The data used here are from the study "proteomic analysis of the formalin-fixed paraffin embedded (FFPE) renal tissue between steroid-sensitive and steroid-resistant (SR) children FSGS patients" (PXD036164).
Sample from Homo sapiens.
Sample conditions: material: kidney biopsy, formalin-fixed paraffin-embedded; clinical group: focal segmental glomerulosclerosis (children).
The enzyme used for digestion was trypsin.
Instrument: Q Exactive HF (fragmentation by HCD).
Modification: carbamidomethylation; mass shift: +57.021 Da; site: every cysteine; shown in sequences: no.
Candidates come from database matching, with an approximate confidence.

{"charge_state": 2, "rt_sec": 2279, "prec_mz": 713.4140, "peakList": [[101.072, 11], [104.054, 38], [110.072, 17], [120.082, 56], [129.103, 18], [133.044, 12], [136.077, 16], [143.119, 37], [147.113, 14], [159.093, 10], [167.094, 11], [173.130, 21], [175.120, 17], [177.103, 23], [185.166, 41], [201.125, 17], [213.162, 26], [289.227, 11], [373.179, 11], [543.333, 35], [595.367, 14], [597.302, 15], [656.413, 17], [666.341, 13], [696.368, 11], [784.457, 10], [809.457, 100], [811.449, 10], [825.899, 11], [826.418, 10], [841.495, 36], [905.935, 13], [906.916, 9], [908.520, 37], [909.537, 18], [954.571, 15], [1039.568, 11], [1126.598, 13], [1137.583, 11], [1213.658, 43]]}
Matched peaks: 175.120 [y(1) +R], 543.333 [y(5)], 656.413 [y(6) +L], 784.457 [y(7) +Q], 841.495 [y(8) +G], 954.571 [y(9) +L], 1213.658 [y(12) +SGD], 213.162 [b(2) +VL], 185.166 [a(2)], 101.072 [imm Q]
Ranked matches:
1) VLSGDLGQLPTGIR, 99%
Mods: none
Theoretical neutral mass: 1424.7987 Da
Error: +10.3 ppm
Matched intensity: 29%
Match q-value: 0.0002
Protein: Phosphoenolpyruvate carboxykinase [GTP], mitochondrial (PCK2, Q16822)
Residues the ladder does not order: V1-L2, S3-D5, P10-I13